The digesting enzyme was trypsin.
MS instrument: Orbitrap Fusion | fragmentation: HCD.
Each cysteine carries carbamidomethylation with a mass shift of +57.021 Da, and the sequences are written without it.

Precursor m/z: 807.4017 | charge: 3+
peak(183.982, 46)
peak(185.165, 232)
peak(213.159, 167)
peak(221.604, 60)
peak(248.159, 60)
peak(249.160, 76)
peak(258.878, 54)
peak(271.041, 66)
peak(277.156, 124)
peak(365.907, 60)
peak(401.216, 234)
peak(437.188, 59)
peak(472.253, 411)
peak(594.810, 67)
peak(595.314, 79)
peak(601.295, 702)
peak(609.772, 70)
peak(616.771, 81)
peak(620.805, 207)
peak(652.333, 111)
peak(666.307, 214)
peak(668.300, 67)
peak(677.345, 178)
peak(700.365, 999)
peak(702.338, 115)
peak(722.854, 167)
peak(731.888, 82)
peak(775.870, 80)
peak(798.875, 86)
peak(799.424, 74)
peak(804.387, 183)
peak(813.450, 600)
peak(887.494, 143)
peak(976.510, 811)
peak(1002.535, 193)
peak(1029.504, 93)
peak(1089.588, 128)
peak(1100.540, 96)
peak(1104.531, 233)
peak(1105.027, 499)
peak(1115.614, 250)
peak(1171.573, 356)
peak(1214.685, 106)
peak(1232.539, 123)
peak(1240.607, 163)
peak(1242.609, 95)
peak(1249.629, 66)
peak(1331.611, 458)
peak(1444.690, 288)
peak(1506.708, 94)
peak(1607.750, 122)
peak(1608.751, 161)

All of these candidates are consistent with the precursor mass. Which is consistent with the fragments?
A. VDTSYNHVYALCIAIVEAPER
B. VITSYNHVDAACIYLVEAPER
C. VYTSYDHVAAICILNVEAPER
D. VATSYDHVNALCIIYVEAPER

B
b and y ion matches: 7 for A, 19 for B, 4 for C and 12 for D.

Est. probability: 99%
Interpreted peaks:
700.37  y6
976.51  y8
601.30  y5
813.45  y7
1105.03  y19²⁺+i
1331.61  b12
472.25  y4
1171.57  b11
1444.69  b13
401.22  y3
1104.53  y19²⁺
185.17  a2
666.31  b12²⁺
804.39  b14²⁺
722.85  b13²⁺
213.16  b2
1608.75  b14+i
1089.59  y9
277.16  int(IY)
1607.75  b14
1100.54  b10
1029.50  b9
249.16  int(IY-CO)
1249.63  y10
437.19  int(CIY)